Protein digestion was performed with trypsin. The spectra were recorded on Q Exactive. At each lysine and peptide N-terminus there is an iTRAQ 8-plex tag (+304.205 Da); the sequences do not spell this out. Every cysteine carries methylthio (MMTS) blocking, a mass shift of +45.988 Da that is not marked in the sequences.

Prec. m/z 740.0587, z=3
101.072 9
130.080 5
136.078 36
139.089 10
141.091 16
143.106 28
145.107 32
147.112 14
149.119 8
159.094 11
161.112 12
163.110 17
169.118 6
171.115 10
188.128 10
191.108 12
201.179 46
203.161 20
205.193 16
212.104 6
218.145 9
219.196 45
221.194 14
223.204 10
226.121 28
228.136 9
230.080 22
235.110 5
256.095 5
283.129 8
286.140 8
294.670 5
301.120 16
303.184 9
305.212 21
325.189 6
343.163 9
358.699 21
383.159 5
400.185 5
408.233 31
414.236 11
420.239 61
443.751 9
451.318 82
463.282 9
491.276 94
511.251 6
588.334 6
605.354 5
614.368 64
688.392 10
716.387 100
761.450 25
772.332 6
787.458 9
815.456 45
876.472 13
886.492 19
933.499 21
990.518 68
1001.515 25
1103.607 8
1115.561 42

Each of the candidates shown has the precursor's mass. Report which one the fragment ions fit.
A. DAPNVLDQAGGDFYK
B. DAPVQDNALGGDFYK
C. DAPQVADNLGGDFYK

C, peptide DAPQVADNLGGDFYK. The number of matched b and y ions is 8 for A, 11 for B and 14 for C.

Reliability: high, 99%
What each peak is:
101.072,imm(Q)
228.136,int. QV
286.140,int. VAD
305.212,whole tag
325.189,int. PQV
343.163,int. DNL
400.185,int. VADN
420.239,b1
451.318,y1
463.282,a2
491.276,b2
511.251,int. PQVAD
588.334,b3
688.392,a4
716.387,b4
761.450,y3
787.458,a5
815.456,b5
876.472,y4
886.492,b6
933.499,y5
990.518,y6
1001.515,b7
1103.607,y7
1115.561,b8